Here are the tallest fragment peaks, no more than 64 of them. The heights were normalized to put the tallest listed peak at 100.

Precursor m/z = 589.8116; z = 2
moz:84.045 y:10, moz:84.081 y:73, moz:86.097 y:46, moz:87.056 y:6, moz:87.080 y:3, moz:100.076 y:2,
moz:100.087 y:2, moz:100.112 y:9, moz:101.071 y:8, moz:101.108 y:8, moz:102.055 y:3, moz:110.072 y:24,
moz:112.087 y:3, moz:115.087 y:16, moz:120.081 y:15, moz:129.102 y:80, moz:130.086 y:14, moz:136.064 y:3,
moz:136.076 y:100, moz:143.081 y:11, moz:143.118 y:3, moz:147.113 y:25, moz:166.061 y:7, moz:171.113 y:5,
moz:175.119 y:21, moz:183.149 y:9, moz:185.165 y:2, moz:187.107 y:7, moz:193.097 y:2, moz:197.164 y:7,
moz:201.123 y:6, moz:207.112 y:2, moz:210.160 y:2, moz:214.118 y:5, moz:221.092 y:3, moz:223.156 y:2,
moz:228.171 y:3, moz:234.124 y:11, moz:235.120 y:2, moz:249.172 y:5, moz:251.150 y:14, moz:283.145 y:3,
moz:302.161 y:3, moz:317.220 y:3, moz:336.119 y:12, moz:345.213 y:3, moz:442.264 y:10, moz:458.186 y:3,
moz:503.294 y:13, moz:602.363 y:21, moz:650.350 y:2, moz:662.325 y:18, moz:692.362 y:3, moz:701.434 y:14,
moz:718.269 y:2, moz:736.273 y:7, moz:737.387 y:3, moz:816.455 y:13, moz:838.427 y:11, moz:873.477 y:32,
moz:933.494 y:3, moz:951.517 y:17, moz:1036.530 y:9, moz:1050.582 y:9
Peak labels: {"Q-NH3 immonium": 84.045, "Q immonium": 101.071, "R-NH3 immonium": 112.087, "a2": 115.087, "Y immonium": 136.076, "b2": 143.081, "y1": 175.119, "int(YGD)": 336.119, "y4": 503.294, "y5": 602.363, "y6": 701.434, "y7": 816.455, "y8": 873.477, "y9": 1036.530}
Proposed peptides:
* AAYGDVVQTVR	99%
Chemical formula: C51H83N15O17
Theoretical neutral mass: 1177.6091 Da
Bond coverage: 7 of 10
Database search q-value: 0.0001
Stretches of unproven order: Q8-V10
Apparently also in the isolation window: KVLTSFGEAVK/2 at m/z 589.84, with y1 147.113, b2 228.171, y3 317.220, y6 650.350, y7 737.387, y8 838.427, y9 951.517, y10 1050.582

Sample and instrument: The biological source of the sample is Taeniopygia guttata. Sample conditions: run type: fraction series; extract: RIPA buffer protein extract, SDS-PAGE in-gel tryptic digest. The enzyme used for digestion was trypsin. Instrument: Q Exactive (fragmentation by HCD).